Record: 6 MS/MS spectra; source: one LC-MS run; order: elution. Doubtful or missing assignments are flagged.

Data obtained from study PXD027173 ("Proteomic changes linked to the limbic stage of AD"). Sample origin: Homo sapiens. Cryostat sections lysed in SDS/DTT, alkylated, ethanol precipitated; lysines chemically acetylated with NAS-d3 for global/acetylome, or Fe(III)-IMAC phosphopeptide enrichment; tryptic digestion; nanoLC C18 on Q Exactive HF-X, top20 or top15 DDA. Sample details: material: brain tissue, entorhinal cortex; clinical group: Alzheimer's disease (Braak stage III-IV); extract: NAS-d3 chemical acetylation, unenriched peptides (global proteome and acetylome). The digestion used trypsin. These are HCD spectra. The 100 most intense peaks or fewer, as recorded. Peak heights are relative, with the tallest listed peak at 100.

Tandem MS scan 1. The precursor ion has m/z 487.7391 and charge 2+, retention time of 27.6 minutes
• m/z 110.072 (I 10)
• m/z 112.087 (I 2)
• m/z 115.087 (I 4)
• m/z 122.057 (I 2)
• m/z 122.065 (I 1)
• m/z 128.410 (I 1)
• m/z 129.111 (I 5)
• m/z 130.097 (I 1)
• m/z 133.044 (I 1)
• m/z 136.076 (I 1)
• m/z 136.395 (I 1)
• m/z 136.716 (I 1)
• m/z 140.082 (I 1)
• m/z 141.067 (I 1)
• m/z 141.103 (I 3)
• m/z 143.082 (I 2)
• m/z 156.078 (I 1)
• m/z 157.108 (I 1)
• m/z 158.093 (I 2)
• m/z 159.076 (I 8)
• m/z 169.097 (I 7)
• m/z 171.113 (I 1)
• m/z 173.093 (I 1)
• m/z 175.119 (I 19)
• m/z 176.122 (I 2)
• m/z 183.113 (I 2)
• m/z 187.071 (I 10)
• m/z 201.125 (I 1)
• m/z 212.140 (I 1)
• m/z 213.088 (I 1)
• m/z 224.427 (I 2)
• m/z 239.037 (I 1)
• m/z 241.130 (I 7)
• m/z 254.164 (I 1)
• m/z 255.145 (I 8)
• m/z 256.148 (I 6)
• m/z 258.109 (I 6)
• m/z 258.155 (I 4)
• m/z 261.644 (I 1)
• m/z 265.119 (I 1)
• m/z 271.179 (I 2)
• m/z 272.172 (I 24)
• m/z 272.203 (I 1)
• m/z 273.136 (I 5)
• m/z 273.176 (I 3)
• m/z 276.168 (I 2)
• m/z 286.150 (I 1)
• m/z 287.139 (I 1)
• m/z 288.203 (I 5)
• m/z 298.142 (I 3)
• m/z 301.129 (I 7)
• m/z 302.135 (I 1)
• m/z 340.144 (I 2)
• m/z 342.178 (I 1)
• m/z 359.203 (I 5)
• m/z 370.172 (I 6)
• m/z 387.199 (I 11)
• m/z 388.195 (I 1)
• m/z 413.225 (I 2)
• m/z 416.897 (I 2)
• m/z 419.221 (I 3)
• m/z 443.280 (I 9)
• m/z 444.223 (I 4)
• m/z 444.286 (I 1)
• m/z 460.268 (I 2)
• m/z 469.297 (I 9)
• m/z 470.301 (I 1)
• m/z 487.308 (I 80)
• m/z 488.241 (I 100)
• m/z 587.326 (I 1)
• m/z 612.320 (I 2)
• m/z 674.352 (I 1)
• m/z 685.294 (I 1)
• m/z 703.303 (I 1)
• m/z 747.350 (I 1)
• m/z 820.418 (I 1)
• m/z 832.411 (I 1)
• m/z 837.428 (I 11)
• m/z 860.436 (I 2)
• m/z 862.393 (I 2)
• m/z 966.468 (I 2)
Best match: no confident match
Seems to contain ions of: DAAAPAEPQAQHTR, 3+, precursor 488.24. Ions: 175.119: y1; 187.071: b2; 258.109: b3; 276.168: y2; 413.225: y3; 612.320: y5; 837.428: y7; 966.468: y8

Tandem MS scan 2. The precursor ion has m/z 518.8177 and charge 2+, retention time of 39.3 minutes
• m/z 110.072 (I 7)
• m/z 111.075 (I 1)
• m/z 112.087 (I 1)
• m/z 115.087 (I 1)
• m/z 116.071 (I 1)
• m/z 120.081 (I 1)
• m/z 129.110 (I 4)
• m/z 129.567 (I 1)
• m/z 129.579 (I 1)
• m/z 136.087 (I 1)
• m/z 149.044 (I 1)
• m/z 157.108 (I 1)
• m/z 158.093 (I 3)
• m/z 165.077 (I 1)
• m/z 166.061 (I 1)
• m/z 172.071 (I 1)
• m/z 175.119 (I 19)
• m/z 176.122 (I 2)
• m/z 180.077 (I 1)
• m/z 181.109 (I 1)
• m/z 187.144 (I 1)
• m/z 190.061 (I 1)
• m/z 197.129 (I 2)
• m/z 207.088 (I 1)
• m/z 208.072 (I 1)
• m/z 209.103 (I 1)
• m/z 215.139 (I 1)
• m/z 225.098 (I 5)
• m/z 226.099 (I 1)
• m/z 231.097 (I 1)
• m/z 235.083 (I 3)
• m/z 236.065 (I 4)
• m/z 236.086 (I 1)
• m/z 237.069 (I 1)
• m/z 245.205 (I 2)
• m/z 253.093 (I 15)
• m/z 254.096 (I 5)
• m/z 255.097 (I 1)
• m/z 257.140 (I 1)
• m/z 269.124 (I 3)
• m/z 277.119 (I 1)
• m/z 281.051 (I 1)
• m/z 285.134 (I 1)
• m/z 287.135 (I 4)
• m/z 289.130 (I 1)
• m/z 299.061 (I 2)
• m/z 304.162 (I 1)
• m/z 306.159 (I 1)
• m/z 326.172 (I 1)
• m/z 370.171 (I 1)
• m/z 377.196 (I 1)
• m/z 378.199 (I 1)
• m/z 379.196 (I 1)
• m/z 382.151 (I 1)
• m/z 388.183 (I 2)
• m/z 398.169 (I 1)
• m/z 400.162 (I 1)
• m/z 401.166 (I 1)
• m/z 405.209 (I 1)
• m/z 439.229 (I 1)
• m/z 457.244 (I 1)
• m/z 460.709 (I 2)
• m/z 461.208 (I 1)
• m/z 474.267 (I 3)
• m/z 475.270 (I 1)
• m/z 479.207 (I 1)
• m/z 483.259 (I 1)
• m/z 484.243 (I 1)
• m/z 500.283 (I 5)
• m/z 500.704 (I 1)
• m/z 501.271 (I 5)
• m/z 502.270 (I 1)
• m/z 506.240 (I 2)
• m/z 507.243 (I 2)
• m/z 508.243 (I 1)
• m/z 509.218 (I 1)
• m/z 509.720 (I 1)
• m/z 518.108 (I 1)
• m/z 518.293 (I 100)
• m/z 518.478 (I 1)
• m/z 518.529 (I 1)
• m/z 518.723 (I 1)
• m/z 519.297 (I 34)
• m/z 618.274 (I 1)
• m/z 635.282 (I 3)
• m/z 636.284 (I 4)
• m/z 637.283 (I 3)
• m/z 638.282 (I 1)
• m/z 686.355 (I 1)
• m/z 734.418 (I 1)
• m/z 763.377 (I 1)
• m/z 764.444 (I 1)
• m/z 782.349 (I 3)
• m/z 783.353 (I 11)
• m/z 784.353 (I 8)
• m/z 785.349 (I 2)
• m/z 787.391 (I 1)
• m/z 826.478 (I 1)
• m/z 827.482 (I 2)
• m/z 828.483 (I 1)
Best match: unknown

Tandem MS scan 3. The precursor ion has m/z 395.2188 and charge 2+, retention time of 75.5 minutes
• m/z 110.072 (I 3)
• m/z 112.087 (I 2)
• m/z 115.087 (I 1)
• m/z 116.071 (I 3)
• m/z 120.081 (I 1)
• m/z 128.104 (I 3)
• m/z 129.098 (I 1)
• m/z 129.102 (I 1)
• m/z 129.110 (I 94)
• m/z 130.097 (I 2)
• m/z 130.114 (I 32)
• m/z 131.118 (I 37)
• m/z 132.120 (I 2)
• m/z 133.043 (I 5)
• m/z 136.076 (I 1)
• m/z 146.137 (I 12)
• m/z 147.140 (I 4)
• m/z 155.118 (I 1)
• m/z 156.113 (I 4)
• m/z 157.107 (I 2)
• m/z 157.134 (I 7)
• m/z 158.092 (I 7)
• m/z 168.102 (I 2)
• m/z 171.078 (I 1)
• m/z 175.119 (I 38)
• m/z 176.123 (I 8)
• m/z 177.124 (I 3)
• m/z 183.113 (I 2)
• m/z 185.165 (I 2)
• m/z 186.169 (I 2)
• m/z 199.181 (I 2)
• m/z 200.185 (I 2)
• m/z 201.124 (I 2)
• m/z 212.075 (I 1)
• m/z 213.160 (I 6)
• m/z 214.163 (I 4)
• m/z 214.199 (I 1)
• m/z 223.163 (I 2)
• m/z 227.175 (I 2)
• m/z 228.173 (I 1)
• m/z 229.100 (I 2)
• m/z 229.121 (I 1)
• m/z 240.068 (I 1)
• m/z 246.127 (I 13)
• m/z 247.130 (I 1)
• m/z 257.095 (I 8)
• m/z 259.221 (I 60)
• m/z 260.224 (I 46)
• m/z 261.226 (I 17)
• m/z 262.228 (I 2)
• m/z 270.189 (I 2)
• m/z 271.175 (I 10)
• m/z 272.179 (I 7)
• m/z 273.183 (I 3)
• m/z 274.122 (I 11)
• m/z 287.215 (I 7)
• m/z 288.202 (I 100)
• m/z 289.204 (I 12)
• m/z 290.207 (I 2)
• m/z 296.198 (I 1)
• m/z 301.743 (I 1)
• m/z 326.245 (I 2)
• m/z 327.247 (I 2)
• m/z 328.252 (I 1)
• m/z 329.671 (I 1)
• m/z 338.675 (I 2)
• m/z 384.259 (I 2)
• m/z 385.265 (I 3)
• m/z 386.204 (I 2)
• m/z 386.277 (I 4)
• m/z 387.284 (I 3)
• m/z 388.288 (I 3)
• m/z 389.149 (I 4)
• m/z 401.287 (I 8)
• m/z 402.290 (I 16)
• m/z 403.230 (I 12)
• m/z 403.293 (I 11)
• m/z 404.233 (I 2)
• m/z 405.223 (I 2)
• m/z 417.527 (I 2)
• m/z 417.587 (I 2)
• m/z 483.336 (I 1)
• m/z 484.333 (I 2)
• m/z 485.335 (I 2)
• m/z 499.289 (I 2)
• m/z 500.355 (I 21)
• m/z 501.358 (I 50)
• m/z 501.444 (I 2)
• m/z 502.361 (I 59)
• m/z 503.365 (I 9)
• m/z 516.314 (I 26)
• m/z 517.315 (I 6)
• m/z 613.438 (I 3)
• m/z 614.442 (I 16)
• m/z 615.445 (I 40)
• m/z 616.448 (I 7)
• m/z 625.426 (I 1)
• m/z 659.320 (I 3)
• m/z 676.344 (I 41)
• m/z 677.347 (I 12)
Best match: no peptide assigned

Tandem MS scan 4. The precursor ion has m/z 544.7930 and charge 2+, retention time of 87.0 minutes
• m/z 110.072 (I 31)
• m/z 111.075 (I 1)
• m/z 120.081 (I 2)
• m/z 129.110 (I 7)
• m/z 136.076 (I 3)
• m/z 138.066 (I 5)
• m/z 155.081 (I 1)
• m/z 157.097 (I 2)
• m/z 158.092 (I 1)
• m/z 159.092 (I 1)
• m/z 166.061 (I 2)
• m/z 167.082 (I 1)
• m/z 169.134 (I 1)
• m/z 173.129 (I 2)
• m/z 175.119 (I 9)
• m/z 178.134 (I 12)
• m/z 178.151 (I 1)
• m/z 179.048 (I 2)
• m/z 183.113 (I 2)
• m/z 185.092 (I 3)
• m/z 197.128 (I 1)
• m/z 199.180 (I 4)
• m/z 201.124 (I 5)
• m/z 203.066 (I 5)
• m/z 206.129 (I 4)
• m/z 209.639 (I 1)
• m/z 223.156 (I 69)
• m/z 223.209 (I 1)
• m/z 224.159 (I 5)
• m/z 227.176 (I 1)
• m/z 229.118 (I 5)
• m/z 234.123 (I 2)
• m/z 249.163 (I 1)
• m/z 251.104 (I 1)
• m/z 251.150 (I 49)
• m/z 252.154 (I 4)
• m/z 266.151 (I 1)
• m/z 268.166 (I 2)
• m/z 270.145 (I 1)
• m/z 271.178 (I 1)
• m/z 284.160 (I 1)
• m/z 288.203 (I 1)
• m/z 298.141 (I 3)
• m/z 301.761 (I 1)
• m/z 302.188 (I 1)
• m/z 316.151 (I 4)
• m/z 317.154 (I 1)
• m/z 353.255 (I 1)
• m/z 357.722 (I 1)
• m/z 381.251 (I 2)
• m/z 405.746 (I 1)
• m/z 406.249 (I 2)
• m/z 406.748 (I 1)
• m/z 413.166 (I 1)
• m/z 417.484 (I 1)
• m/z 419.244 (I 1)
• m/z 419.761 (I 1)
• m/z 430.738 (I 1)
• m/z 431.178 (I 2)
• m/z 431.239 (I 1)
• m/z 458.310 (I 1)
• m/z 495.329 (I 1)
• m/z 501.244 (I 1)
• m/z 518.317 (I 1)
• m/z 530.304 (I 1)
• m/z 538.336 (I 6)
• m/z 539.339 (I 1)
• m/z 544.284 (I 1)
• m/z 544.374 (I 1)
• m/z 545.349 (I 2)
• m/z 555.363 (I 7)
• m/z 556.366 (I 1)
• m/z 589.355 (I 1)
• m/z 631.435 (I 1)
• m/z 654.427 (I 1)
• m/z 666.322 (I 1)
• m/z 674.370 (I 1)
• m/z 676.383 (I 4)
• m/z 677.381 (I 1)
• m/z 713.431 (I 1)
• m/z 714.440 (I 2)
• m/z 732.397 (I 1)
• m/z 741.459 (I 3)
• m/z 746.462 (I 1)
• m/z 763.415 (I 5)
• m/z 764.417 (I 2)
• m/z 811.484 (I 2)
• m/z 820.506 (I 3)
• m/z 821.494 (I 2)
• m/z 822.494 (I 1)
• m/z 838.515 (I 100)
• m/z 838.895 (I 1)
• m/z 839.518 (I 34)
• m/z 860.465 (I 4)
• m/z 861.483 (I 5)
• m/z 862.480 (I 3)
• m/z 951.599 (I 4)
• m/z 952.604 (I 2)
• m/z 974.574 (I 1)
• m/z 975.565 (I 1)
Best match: LDPSSAVLMR
Posterior probability: 90%
Bonds covered: 7 of 9
Peak labels: 158.092: y1-NH3; 175.119: y1; 201.124: a2; 229.118: b2; 419.244: y3; 430.738: y8²⁺; 518.317: y4; 589.355: y5; 676.383: y6; 677.381: y6 isotope; 763.415: y7; 764.417: y7 isotope; 860.465: y8
Further peaks fit a co-eluting peptide: HLPSVPGLLR, 2+, precursor 544.83. Ions: 251.150: b2; 288.203: y2; 458.310: y4; 555.363: y5; 654.427: y6; 741.459: y7; 838.515: y8; 951.599: y9

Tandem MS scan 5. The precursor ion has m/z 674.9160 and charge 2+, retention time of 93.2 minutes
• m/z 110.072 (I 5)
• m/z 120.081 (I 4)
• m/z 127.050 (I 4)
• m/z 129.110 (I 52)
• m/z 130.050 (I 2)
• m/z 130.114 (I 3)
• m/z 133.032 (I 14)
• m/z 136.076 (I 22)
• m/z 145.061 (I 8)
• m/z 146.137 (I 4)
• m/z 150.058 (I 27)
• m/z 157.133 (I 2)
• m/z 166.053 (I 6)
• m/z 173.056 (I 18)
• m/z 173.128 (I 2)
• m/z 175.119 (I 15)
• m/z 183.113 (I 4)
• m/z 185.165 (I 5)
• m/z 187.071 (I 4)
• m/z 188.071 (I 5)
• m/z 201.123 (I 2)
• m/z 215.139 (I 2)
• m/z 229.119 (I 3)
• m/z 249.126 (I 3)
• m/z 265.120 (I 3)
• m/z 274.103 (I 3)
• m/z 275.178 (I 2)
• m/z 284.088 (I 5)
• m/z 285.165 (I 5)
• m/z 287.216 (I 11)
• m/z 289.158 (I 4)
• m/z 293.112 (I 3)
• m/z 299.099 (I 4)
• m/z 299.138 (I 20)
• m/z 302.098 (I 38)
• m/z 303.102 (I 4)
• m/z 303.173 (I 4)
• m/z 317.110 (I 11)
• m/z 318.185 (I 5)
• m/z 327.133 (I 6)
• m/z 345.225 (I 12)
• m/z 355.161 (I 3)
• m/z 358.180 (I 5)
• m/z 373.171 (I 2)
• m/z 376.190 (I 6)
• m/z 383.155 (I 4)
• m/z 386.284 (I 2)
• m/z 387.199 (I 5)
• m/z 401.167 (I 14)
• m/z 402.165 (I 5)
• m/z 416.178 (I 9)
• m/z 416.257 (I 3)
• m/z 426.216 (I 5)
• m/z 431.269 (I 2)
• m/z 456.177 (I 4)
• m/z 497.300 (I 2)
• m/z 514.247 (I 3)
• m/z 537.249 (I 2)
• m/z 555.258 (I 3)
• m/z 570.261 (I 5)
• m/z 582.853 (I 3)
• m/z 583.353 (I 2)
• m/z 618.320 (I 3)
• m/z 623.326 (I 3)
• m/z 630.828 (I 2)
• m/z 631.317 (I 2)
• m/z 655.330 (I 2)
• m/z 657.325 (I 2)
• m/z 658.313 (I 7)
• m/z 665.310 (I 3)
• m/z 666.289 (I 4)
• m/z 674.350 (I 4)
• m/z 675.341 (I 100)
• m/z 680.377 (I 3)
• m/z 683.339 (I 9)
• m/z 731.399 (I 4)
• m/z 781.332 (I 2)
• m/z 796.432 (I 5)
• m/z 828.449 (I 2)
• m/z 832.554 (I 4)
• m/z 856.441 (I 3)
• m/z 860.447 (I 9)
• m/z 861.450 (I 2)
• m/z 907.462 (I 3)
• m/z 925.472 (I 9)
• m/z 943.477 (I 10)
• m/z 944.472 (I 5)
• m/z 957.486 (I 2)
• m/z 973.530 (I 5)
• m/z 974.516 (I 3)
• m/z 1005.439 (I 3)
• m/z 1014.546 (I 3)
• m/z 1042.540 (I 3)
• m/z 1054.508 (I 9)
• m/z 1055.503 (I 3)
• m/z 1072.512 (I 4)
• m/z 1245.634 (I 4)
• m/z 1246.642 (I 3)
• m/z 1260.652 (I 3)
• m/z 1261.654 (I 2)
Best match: no peptide assigned

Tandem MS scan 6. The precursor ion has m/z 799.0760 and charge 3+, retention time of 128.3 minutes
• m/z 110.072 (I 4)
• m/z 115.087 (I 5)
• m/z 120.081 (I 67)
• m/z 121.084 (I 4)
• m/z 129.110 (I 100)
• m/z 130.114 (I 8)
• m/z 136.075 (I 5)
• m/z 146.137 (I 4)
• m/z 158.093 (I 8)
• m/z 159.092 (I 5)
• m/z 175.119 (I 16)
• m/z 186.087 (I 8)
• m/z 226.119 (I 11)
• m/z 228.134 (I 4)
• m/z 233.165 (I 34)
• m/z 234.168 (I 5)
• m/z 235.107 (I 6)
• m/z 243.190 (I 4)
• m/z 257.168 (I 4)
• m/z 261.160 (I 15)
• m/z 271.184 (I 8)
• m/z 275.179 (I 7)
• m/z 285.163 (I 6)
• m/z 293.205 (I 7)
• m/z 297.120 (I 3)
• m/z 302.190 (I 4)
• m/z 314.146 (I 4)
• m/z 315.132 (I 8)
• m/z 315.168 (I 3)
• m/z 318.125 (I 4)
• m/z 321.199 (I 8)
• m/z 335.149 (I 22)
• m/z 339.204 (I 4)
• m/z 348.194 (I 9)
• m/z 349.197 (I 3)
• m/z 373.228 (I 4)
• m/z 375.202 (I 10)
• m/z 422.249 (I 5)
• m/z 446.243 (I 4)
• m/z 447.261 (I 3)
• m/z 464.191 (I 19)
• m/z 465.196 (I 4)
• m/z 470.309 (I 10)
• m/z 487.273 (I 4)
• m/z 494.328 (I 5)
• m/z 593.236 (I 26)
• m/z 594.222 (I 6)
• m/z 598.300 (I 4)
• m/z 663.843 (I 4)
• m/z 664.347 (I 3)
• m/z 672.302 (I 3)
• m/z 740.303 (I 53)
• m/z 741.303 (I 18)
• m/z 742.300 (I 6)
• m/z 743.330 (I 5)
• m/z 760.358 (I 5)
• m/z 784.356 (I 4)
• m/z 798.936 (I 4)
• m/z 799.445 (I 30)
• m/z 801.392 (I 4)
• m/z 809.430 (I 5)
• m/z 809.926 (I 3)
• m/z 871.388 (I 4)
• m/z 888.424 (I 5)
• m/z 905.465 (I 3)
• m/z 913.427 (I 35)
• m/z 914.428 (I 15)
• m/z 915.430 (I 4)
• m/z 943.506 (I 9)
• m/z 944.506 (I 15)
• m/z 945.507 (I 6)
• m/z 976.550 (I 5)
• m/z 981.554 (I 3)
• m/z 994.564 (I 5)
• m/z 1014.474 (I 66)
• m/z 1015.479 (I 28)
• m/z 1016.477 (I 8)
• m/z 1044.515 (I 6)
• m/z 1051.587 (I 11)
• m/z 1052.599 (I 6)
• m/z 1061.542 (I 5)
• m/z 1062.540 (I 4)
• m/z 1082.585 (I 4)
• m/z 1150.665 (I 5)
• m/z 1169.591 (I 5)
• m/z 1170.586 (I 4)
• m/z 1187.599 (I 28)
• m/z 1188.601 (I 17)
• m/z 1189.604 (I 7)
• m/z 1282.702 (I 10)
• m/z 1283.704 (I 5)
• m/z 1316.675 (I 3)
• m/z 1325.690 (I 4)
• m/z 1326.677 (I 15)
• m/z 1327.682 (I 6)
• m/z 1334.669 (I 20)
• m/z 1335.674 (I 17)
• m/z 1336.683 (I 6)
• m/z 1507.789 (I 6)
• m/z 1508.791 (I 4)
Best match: unidentified